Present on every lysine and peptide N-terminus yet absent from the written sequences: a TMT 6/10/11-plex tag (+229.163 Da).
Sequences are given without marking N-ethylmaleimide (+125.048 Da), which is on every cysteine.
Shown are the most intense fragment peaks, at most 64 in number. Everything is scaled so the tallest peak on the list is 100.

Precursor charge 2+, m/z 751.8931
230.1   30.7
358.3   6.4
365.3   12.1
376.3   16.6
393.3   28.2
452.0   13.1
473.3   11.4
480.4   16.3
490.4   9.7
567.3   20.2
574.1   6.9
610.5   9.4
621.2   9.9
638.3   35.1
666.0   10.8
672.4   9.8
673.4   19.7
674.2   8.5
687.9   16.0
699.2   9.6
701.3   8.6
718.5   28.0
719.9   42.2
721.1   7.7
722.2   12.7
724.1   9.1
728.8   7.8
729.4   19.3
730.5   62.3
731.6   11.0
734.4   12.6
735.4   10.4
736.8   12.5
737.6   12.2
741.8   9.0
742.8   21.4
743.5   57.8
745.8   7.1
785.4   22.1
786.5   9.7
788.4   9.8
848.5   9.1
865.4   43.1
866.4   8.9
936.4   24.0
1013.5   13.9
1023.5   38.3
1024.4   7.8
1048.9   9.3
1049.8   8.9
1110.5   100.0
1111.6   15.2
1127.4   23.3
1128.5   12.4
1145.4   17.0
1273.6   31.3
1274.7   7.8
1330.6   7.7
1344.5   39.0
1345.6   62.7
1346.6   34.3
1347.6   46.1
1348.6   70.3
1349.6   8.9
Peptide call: YSSAFCNK (99%)
Precursor mass error: +5.0 ppm
Cleavages seen: 7 of 7
Protein match: Dolichyl-diphosphooligosaccharide--protein glycosyltransferase subunit TUSC3 (Tusc3, Q8BTV1)
Order not shown by the fragments: none
Peak identities: 1110.5: y7; 865.4: y4; 1023.5: y6; 638.3: b4; 393.3: b1; 718.5: y3; 936.4: y5; 1127.4: b7; 785.4: b5; 742.8: prec-H2O++; 567.3: b3; 376.3: y1; 480.4: b2; 1111.6: y7 iso1; 1013.5: b6; 1128.5: b7 iso1; 365.3: a1; 473.3: y2-NH3; 786.5: b5 iso1; 490.4: y2; 866.4: y4 iso1; 701.3: y3-NH3; 1024.4: y6 iso1; 358.3: y1-H2O

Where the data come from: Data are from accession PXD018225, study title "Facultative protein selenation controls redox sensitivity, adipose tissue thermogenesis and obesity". Sampled organism(s): Mus musculus. The sample was digested using trypsin. Instrument and fragmentation method: LTQ Orbitrap Velos, CID. Fragments were measured at unit resolution, so match them within 0.5 m/z.